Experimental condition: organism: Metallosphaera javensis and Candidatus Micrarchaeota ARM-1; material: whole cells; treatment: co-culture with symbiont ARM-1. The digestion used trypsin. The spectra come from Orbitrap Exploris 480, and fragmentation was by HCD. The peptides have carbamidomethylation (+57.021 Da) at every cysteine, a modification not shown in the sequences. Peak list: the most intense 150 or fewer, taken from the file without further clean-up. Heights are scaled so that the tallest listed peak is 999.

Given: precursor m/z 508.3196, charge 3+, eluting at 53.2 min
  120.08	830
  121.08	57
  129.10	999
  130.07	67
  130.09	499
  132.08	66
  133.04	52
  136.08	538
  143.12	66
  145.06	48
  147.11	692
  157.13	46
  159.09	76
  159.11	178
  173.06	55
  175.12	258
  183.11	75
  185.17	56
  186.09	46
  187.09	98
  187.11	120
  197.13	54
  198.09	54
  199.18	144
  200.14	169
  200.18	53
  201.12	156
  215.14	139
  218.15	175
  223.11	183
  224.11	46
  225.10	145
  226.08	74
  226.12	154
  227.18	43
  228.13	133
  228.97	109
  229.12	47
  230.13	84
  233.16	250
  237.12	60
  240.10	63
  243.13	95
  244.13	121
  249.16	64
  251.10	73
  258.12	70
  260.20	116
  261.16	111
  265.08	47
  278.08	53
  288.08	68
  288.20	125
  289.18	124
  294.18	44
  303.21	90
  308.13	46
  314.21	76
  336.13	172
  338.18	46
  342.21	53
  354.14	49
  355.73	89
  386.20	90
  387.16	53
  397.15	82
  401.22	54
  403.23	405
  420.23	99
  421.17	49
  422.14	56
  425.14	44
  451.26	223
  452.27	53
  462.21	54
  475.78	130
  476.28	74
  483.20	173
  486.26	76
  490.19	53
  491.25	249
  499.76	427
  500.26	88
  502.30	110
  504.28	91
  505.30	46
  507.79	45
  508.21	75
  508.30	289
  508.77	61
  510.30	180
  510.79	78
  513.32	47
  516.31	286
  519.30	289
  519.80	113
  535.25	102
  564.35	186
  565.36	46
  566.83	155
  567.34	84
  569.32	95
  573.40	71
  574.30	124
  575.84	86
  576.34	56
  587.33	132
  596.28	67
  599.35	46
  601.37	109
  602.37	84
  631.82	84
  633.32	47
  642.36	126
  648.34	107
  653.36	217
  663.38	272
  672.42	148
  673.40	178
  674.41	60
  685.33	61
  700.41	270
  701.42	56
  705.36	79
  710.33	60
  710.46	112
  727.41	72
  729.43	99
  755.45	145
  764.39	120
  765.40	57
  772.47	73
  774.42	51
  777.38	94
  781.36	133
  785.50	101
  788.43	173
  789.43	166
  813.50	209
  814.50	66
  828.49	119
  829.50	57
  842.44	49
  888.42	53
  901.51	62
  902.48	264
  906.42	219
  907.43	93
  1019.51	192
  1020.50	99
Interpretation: RVFPSLIHSLLLK
Estimated confidence: high, 99%
Elemental formula: C73H123N19O16
Matched intensity: 30%
Bonds covered: 8 of 12
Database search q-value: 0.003
Order not shown by the fragments: R1-S5
Marked peaks: 147.11 is y1, 260.20 is y2, 573.40 is y5, 710.46 is y6, 355.73 is y6^2, 587.33 is b5, 700.41 is b6, 813.50 is b7, 475.78 is b8^2, 519.30 is b9^2, 575.84 is b10^2, 129.10 is y1-H2O, 130.09 is y1-NH3, 120.08 is b2-NH3^2, 569.32 is b5-H2O, 566.83 is b10-H2O^2, 672.42 is a6, 785.50 is a7, 314.21 is int(SLI), 338.18 is int(IHS), 451.26 is int(SLIH), 452.27 is int(SLIH) isotope, 476.28 is b8^2 isotope, 519.80 is b9^2 isotope, 567.34 is b10-H2O^2 isotope, 576.34 is b10^2 isotope, 701.42 is b6 isotope, 814.50 is b7 isotope
Apparently also in the isolation window: IFDKLEELDCIK (3+, m/z 508.26): 261.16 is b2, 420.23 is y3, 504.28 is b4, 535.25 is y4, 648.34 is y5, 777.38 is y6, 906.42 is y7, 1019.51 is y8